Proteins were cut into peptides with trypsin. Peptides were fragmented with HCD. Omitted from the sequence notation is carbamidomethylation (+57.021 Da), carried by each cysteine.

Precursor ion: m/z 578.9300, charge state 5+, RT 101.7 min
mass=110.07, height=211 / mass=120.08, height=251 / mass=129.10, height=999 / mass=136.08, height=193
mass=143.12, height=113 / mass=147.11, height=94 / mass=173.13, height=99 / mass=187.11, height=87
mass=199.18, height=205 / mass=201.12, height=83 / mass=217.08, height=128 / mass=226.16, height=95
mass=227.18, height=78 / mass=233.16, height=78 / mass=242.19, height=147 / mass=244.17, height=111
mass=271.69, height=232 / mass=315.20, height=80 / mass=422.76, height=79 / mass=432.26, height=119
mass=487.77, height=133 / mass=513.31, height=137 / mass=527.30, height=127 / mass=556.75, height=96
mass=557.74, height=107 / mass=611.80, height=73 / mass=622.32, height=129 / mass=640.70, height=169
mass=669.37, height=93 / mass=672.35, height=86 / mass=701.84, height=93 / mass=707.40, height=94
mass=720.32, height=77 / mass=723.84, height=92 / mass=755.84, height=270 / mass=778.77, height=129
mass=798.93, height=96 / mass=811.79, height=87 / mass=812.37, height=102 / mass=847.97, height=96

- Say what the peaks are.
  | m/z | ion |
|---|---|
| 147.11 | y1 |
| 244.17 | y2 |
| 315.20 | y3 |
| 271.69 | y5(2+) |
| 527.30 | y10(2+) |
| 432.26 | y12(3+) |
| 847.97 | y16(2+) |
| 640.70 | y18(3+) |
| 707.40 | y20(3+) |
| 778.77 | y22(3+) |
| 811.79 | y23(3+) |
| 242.19 | b2 |
| 672.35 | b6 |
| 798.93 | b15(2+) |
| 129.10 | y1-H2O |
| 226.16 | y2-H2O |

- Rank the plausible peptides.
  LKTDVDVSLPKVEGDLKGPEIDVKAPK (99%)